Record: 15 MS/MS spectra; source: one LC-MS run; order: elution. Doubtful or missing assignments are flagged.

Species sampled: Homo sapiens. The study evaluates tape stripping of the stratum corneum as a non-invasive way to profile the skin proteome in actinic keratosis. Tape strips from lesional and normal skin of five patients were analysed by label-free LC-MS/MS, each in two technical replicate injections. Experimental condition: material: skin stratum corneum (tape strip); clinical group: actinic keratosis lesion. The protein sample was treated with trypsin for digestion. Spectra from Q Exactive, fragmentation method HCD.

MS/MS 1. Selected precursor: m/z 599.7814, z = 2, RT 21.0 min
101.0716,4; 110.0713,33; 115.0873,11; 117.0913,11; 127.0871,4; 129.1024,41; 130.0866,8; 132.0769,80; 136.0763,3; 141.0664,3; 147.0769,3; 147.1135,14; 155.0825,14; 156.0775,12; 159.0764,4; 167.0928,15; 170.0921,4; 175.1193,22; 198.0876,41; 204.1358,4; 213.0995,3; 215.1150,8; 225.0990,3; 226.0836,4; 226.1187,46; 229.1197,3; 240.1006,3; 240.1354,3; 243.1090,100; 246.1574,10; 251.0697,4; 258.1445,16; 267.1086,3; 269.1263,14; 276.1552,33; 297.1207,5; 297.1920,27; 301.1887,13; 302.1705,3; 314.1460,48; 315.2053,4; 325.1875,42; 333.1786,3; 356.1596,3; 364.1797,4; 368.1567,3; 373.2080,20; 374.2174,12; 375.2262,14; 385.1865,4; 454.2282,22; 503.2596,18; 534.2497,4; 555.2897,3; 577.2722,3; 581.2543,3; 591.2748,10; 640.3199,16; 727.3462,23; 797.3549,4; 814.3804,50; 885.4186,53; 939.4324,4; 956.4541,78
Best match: (cam)-GQAASSHEQAR (low)
Peaks accounted for: imm(Q) (101.0716); imm(H) (110.0713); int. AS-H2O (141.0664); int. AS (159.0764); y1+ (175.1193); a2+ (215.1150); b2-H2O+ (225.0990); b2-NH3+ (226.0836); b2+ (243.1090); y2+ (246.1574); int. HE (267.1086); b3-NH3+ (297.1207); b3+ (314.1460); y6++ (364.1797); b4-NH3+ (368.1567); y3+ (374.2174); b4+ (385.1865); y4+ (503.2596); y10-NH3++ (534.2497); precursor-NH3++ (591.2748); y5+ (640.3199); y6+ (727.3462); y7-NH3+ (797.3549); y7+ (814.3804); y8+ (885.4186); y9-NH3+ (939.4324); y9+ (956.4541)

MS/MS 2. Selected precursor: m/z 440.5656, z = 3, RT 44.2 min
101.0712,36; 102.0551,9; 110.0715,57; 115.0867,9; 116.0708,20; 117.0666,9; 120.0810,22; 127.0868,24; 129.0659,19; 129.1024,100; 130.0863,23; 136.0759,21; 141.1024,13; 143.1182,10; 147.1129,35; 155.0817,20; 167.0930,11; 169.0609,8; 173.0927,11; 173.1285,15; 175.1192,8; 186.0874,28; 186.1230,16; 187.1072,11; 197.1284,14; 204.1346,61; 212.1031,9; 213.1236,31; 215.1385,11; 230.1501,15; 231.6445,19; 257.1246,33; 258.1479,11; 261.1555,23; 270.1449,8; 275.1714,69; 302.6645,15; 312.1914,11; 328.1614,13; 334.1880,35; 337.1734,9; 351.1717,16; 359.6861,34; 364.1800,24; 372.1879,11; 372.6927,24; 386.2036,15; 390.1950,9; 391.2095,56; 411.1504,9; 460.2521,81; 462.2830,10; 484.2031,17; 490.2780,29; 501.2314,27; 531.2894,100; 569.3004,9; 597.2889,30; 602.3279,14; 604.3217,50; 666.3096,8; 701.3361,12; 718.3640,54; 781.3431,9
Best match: (+26)-LGHGVNNAAGQAGK (high)
Peaks accounted for: imm(Q) (101.0712); imm(H) (110.0715); int. AG (129.0659); y1-H2O+ (129.1024); y1-NH3+ (130.0863); y1+ (147.1129); int. NA (186.0874); y2-H2O+ (186.1230); y2-NH3+ (187.1072); b2+ (197.1284); y2+ (204.1346); int. NAA (257.1246); y3-NH3+ (258.1479); y3+ (275.1714); b6++ (302.6645); int. VNN (328.1614); b3+ (334.1880); b7-NH3++ (351.1717); b7++ (359.6861); y4-NH3+ (386.2036); b4+ (391.2095); y5+ (460.2521); a5+ (462.2830); b5+ (490.2780); y6+ (531.2894); y7+ (602.3279); b6+ (604.3217); b7-NH3+ (701.3361); b7+ (718.3640)

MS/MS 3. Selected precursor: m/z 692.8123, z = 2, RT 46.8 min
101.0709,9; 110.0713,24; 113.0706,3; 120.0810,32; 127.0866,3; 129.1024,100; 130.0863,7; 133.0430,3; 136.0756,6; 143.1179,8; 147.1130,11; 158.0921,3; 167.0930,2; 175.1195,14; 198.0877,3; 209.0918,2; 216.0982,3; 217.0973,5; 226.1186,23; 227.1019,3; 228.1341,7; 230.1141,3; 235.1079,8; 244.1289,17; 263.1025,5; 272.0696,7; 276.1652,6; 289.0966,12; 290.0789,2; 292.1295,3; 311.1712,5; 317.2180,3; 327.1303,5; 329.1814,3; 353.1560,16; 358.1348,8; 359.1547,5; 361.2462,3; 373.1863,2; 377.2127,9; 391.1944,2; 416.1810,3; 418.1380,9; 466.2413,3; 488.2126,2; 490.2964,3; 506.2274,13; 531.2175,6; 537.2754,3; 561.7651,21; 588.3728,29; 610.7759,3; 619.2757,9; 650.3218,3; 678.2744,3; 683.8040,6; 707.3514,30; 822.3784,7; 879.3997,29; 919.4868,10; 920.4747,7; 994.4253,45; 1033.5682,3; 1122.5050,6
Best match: FDKDGDGC(cam)ITTR (very high)
Peaks accounted for: imm(F) (120.0810); imm(C(cam)) (133.0430); y1-NH3+ (158.0921); y1+ (175.1195); a2+ (235.1079); int. DK (244.1289); b2+ (263.1025); y2+ (276.1652); int. DKD (359.1547); b3-H2O+ (373.1863); y3+ (377.2127); b3+ (391.1944); b4-H2O+ (488.2126); y4+ (490.2964); b4+ (506.2274); y10++ (561.7651); y11-NH3++ (610.7759); y11++ (619.2757); y5+ (650.3218); b6+ (678.2744); precursor-H2O++ (683.8040); y6+ (707.3514); y7+ (822.3784); y8+ (879.3997); y9+ (994.4253); y10+ (1122.5050)

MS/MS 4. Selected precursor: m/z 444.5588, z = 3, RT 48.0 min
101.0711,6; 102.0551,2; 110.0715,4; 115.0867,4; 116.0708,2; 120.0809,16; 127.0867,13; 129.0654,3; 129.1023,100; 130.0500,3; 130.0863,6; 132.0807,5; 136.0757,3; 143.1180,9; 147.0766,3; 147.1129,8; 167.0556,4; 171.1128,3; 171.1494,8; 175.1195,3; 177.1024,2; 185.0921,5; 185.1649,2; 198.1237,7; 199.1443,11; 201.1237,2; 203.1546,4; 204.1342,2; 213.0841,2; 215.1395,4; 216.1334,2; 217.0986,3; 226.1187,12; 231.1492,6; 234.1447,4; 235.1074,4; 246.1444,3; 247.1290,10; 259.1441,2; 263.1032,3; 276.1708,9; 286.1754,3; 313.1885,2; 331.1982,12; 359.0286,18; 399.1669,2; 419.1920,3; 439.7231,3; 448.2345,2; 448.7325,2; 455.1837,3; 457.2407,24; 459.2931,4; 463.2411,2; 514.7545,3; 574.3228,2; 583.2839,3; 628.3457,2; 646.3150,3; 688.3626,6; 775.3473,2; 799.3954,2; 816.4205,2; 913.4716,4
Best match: (cam)-VFDPQNDKPSK (moderate)
Peaks accounted for: imm(Q) (101.0711); imm(F) (120.0809); a1+ (129.1023); y1-NH3+ (130.0863); y1+ (147.1129); int. PS (185.0921); int. PQ-CO (198.1237); y2-H2O+ (216.1334); int. PQ (226.1187); y2+ (234.1447); int. FD-CO (235.1074); int. FD (263.1032); a2+ (276.1708); y3-H2O+ (313.1885); y3+ (331.1982); b3+ (419.1920); y8-H2O++ (448.2345); y8++ (457.2407); y4+ (459.2931); y9++ (514.7545); y5+ (574.3228); int. PQNDK (583.2839); y6+ (688.3626); y7-NH3+ (799.3954); y7+ (816.4205); y8+ (913.4716)

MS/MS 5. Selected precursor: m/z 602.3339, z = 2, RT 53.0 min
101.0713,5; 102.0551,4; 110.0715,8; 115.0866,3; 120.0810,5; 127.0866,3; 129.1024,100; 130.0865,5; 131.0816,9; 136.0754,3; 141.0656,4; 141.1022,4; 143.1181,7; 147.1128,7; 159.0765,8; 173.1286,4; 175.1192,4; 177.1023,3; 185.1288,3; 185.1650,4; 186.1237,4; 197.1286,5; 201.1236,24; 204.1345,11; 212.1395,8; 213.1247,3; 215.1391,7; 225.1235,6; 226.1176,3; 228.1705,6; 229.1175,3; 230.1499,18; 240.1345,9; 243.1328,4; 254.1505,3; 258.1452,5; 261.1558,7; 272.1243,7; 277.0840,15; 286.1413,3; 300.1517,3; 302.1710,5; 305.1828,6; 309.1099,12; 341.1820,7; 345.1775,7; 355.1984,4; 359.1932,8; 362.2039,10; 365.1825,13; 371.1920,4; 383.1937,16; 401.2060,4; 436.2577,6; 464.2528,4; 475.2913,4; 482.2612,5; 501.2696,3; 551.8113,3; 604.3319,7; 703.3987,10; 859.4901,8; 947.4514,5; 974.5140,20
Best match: TKDGVVE(cam)ITGK (low)
Peaks accounted for: y1-H2O+ (129.1024); y1-NH3+ (130.0865); y1+ (147.1128); y2-H2O+ (186.1237); y2+ (204.1345); b2-H2O+ (212.1395); b2-NH3+ (213.1247); b2+ (230.1499); int. DGV (272.1243); y3+ (305.1828); b3+ (345.1775); int. DGVV (371.1920); int. E(cam)IT-H2O (383.1937); int. E(cam)IT (401.2060); b5+ (501.2696); y10++ (551.8113); y5+ (604.3319); y6+ (703.3987); y8+ (859.4901); y9+ (974.5140)

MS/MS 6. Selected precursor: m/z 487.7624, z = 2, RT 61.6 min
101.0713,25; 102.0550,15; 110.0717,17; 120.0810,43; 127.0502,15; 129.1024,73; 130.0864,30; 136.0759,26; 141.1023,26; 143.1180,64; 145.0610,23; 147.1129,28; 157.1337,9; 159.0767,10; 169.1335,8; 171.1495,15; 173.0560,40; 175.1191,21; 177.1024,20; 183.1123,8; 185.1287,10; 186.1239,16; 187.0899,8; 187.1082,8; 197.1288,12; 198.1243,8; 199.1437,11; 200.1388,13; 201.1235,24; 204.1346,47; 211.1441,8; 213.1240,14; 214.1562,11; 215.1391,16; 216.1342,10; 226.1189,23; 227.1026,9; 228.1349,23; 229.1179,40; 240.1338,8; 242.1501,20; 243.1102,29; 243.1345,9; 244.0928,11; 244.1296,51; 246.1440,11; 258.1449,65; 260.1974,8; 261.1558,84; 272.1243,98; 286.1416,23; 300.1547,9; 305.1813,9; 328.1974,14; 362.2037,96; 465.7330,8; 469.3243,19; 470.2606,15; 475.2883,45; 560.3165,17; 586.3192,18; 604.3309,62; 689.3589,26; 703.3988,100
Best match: no confident match

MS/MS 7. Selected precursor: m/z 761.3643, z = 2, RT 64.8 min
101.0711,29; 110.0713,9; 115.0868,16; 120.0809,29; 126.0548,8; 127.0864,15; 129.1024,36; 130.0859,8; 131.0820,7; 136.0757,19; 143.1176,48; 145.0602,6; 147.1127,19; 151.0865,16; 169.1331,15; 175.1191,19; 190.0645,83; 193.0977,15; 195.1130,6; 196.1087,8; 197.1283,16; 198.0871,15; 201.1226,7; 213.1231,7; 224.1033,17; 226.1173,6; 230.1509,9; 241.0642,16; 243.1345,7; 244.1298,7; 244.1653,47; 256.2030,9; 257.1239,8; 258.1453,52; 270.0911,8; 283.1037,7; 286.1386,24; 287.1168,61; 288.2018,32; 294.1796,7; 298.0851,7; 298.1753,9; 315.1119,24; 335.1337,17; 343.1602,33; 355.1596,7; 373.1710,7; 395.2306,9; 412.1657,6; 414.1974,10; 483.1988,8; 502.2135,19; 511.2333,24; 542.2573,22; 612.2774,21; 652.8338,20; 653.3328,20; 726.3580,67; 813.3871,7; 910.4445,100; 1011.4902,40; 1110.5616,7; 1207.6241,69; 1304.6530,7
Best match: (cam)-C(cam)PPVTPSPPC(cam)QPK (high)
Peaks accounted for: imm(Q) (101.0711); y1-H2O+ (129.1024); y1-NH3+ (130.0859); y1+ (147.1127); int. PV-CO (169.1331); a1+ (190.0645); int. PP (195.1130); int. PV (197.1283); int. VT (201.1226); int. QP (226.1173); y2+ (244.1653); int. TPS (286.1386); a2+ (287.1168); int. PPV (294.1796); int. PVT (298.1753); b2+ (315.1119); int. PPVT (395.2306); b3+ (412.1657); int. PPC(cam)Q (483.1988); b4+ (511.2333); b5+ (612.2774); y12++ (652.8338); y12++ isotope (653.3328); y6+ (726.3580); y7+ (813.3871); y8+ (910.4445); y9+ (1011.4902); y10+ (1110.5616); y11+ (1207.6241); y12+ (1304.6530)

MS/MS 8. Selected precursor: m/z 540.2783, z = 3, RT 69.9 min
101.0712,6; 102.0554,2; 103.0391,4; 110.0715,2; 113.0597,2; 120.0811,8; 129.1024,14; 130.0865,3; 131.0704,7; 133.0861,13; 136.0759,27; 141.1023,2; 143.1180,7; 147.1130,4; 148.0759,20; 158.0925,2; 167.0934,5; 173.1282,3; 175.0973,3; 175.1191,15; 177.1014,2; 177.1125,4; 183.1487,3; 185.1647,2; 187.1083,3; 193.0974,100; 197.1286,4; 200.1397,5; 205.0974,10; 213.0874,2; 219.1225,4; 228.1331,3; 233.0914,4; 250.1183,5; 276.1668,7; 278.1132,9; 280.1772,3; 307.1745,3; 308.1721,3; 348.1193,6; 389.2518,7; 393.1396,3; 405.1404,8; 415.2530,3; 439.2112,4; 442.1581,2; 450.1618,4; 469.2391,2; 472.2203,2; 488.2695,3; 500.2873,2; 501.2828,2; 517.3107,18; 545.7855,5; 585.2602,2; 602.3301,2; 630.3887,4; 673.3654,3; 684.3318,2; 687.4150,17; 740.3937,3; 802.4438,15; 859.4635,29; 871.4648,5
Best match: (cam)-AVDNQVYVATASPAR (low)
Peaks accounted for: a1+ (101.0712); imm(Y) (136.0759); y1-NH3+ (158.0925); y1+ (175.1191); a2+ (200.1397); b2+ (228.1331); y5+ (501.2828); b5+ (585.2602); y6+ (602.3301); y7+ (673.3654); b6+ (684.3318)

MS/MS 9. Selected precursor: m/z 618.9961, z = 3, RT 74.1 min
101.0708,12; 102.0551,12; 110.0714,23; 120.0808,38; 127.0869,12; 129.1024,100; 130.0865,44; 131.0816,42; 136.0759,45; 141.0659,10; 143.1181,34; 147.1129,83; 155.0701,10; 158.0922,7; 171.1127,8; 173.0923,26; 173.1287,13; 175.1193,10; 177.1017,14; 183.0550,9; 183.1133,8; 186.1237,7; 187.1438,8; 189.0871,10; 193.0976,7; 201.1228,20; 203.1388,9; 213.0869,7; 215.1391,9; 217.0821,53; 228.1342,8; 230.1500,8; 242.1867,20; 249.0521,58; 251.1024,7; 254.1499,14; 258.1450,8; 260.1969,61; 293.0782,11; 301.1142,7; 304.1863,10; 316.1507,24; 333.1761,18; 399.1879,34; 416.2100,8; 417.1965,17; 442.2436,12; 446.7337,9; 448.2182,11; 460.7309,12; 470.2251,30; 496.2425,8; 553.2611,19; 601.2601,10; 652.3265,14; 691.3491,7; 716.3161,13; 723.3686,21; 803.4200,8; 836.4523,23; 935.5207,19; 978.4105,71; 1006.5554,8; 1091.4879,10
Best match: (cam)-TPDKVNHAVLAVGYGEK (low); else TPDKVNH(cam)AVLAVGYGEK (very low)
The fragments leave the site open.
Peaks accounted for (best match): imm(E) (102.0551); imm(H) (110.0714); y1-H2O+ (129.1024); y1-NH3+ (130.0865); a1+ (131.0816); imm(Y) (136.0759); y1+ (147.1129); a2+ (228.1342); y2-H2O+ (258.1450); y3-NH3+ (316.1507); y3+ (333.1761); b7-H2O++ (416.2100); b8++ (460.7309); y4+ (496.2425); y5+ (553.2611); y6+ (652.3265); int. PDKVNH (691.3491); y7+ (723.3686); y8+ (836.4523); y9+ (935.5207); y10+ (1006.5554)

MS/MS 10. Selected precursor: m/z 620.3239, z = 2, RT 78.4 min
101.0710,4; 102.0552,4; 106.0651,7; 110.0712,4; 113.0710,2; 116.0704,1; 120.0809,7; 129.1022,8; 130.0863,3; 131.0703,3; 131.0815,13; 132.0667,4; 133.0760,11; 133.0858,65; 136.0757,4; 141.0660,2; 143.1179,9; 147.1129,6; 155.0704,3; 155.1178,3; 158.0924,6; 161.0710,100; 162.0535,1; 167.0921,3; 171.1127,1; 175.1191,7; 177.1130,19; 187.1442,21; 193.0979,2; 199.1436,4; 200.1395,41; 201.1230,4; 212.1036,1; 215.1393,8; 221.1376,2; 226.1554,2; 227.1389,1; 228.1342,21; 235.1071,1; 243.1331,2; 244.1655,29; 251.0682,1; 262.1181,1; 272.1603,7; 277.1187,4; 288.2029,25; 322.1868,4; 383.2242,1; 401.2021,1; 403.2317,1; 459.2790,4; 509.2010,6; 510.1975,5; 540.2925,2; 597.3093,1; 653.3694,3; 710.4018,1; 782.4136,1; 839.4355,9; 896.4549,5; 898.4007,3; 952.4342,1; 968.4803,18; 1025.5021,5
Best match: (cam)-TLEGELHDLR (low); else TLEGELH(cam)DLR (very low)
The fragments leave the site open.
Peaks accounted for (best match): imm(E) (102.0552); imm(H) (110.0712); a1+ (131.0815); y1-NH3+ (158.0924); y1+ (175.1191); a2+ (244.1655); b2+ (272.1603); y2+ (288.2029); b3+ (401.2021); y3+ (403.2317); y4+ (540.2925); y5+ (653.3694); y6+ (782.4136); y7+ (839.4355); b8+ (952.4342); y8+ (968.4803)

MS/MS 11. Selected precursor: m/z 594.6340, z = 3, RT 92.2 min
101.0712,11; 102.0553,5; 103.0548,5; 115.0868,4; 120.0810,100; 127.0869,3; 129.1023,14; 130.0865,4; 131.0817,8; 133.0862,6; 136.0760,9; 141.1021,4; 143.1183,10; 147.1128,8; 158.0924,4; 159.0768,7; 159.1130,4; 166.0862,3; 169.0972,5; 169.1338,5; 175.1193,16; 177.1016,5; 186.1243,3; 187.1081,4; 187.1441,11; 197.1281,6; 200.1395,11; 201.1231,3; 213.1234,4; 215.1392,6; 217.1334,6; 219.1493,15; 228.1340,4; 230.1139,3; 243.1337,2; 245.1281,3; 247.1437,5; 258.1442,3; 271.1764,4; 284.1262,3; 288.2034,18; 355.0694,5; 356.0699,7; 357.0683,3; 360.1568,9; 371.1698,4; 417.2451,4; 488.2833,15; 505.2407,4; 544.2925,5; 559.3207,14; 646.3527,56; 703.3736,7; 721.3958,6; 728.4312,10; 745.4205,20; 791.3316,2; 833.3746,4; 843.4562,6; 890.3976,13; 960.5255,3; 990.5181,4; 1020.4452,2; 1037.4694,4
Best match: (cam)-VFDKDGNGFVSAAELR (low); else VFDKD(cam)GNGFVSAAELR (very low); else VFD(cam)KDGNGFVSAAELR (very low); else VFDK(cam)DGNGFVSAAELR (very low)
The fragments leave the site open.
Peaks accounted for (best match): imm(E) (102.0553); imm(F) (120.0810); a1+ (129.1023); int. SA-CO (131.0817); y1-NH3+ (158.0924); int. SA (159.0768); int. VS-CO (159.1130); int. VS-H2O (169.0972); y1+ (175.1193); int. VS (187.1081); int. EL-CO (215.1392); int. FV-CO (219.1493); int. SAA (230.1139); int. EL (243.1337); int. FV (247.1437); int. VSA (258.1442); y2-NH3+ (271.1764); y2+ (288.2034); y3+ (417.2451); y4+ (488.2833); y5+ (559.3207); y6+ (646.3527); y7+ (745.4205); b7+ (833.3746); b8+ (890.3976); b9-NH3+ (1020.4452); b9+ (1037.4694)

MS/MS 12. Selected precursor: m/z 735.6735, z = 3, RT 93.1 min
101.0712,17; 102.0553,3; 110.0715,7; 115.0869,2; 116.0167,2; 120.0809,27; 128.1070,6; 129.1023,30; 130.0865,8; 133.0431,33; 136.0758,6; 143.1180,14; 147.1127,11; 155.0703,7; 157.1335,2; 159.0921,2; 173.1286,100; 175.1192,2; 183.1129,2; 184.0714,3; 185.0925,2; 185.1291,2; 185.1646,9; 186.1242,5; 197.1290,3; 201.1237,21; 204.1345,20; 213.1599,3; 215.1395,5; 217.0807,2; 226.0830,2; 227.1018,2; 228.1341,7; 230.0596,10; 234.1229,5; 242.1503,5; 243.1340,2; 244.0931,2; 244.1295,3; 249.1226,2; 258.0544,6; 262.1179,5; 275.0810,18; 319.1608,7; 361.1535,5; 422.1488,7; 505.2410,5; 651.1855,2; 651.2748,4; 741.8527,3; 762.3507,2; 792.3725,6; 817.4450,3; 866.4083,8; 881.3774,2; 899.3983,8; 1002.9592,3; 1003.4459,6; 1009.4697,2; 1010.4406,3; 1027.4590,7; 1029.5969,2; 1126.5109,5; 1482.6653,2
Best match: TVC(cam)NFTDGALVQHQEWDGK (very high)
Peaks accounted for: imm(Q) (101.0712); imm(E) (102.0553); imm(H) (110.0715); imm(F) (120.0809); y1-H2O+ (129.1023); y1-NH3+ (130.0865); imm(C(cam)) (133.0431); y1+ (147.1127); int. AL-CO (157.1335); imm(W) (159.0921); a2+ (173.1286); b2-H2O+ (183.1129); int. AL (185.1291); int. LV-CO (185.1646); y2-H2O+ (186.1242); b2+ (201.1237); y2+ (204.1345); int. LV (213.1599); int. TD (217.0807); int. VQ (228.1341); int. NF-CO (234.1229); int. GAL (242.1503); int. DGA (244.0931); int. FT (249.1226); int. NF (262.1179); int. C(cam)N (275.0810); y3+ (319.1608); b3+ (361.1535); int. C(cam)NF (422.1488); y4+ (505.2410); y13++ (741.8527); y14++ (792.3725); y7+ (899.3983); y8-NH3+ (1010.4406); y8+ (1027.4590)

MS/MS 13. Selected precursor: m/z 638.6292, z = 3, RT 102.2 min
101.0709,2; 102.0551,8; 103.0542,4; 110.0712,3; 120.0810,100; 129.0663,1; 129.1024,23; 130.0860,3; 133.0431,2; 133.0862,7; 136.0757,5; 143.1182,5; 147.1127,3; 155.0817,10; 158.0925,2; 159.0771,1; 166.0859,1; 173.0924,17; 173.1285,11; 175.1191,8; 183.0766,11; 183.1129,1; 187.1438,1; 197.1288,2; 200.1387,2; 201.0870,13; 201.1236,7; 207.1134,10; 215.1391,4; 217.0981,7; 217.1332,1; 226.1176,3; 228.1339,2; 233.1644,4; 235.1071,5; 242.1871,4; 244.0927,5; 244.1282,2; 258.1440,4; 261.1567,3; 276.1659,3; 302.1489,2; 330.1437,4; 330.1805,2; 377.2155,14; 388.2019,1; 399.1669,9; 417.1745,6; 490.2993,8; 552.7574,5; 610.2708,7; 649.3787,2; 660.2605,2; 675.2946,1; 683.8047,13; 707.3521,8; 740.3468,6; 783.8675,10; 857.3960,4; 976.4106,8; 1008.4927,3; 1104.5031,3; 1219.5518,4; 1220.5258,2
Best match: EAFSLFDKD(-h2o)GDGC(cam)ITTR (low); else EAFSLFDKDGD(-h2o)GC(cam)ITTR (low)
The fragments leave the site open.
Peaks accounted for (best match): a1+ (102.0551); imm(F) (120.0810); imm(C(cam)) (133.0431); y1-NH3+ (158.0925); a2+ (173.0924); int. SL-CO (173.1285); y1+ (175.1191); b2-H2O+ (183.0766); int. SL-H2O (183.1129); int. IT-CO (187.1438); int. IT-H2O (197.1288); b2+ (201.0870); int. SL (201.1236); int. FS-CO (207.1134); int. IT (215.1391); int. FS-H2O (217.0981); int. KD(-h2o) (226.1176); int. LF-CO (233.1644); int. FS (235.1071); int. DK (244.1282); int. LF (261.1567); y2+ (276.1659); b3-H2O+ (330.1437); y3+ (377.2155); b4-H2O+ (417.1745); y4+ (490.2993); y10++ (552.7574); y11++ (610.2708); y12-NH3++ (675.2946); y12++ (683.8047); y6+ (707.3521); y13++ (740.3468); y14++ (783.8675); y15++ (857.3960); y9+ (976.4106); y10+ (1104.5031); y11+ (1219.5518)

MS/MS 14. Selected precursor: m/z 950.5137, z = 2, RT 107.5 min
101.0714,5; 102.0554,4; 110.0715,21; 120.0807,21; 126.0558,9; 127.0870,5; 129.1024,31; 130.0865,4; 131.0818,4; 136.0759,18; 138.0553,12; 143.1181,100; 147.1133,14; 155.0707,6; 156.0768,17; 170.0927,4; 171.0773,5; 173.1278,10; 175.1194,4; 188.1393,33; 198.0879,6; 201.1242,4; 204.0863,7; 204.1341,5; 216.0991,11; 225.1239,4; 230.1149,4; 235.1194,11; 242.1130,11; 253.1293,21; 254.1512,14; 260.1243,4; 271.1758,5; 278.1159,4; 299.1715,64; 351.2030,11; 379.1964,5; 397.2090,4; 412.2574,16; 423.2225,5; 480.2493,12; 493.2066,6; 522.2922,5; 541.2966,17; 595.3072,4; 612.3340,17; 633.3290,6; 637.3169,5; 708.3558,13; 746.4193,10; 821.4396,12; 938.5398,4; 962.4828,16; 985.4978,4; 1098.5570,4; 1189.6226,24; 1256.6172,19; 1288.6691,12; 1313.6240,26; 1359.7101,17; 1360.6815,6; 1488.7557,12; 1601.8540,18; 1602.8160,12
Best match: (cam)-LQLEAVNITDLSENRK (moderate)
Peaks accounted for: imm(Q) (101.0714); imm(E) (102.0554); y1-H2O+ (129.1024); y1-NH3+ (130.0865); a1+ (143.1181); y1+ (147.1133); int. LS-CO (173.1278); int. LS (201.1242); a2+ (271.1758); b2+ (299.1715); b3+ (412.2574); b4+ (541.2966); y10++ (595.3072); b5+ (612.3340); y5+ (633.3290); y6+ (746.4193); b8+ (938.5398); y8+ (962.4828); y10+ (1189.6226); y11+ (1288.6691); y12+ (1359.7101); y13+ (1488.7557); y14+ (1601.8540)

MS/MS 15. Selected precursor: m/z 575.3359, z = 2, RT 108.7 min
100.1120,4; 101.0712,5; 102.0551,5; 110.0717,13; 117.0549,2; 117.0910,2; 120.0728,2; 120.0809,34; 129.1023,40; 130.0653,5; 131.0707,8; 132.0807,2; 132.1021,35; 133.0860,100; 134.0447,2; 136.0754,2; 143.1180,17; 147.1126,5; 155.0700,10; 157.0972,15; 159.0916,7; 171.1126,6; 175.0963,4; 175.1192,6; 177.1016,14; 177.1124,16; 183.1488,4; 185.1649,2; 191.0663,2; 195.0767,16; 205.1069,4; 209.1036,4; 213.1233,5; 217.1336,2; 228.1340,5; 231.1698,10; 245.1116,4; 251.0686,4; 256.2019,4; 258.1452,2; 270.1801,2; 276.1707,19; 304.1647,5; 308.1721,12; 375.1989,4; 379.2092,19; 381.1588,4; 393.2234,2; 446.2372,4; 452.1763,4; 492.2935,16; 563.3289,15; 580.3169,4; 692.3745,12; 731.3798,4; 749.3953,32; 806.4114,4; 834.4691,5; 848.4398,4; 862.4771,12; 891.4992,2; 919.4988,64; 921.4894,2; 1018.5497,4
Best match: VAHALAEGLGVI (very high)
Peaks accounted for: imm(E) (102.0551); imm(H) (110.0717); int. GV-CO (129.1023); y1+ (132.1021); a2+ (143.1180); int. GV (157.0972); b2+ (171.1126); int. AH (209.1036); int. GLG (228.1340); y2+ (231.1698); y3-H2O+ (270.1801); b3+ (308.1721); b8++ (375.1989); b4+ (379.2092); int. AHAL (393.2234); b5+ (492.2935); b6+ (563.3289); b7+ (692.3745); b8-H2O+ (731.3798); b8+ (749.3953); b9+ (862.4771); a10+ (891.4992); b10+ (919.4988)